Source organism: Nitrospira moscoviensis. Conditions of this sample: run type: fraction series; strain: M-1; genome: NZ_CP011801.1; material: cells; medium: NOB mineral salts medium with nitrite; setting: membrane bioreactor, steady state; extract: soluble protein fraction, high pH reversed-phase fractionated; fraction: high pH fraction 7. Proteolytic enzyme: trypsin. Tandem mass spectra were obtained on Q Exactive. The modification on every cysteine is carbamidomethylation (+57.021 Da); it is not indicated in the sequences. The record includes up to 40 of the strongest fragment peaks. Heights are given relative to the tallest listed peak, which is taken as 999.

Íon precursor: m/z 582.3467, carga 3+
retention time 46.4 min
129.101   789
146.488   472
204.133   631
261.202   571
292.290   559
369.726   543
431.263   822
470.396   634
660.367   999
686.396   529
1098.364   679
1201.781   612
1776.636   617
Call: KKPAYTVAILGATGAVGK (90%)
Elemental formula: C80H137N21O22 | Precursor error: -3.7 ppm | Matched intensity: 45% | Bond coverage: 5 of 17 | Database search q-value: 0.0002 | Precursor neutral mass: 1744.018 Da | Order taken from the database: P3-L10, G11-T13, A15-V16, G17-K18
Interpreted peaks:
- y2, 204.133
- y5, 431.263
- y8, 660.367
- b2++, 129.101
- b14++, 686.396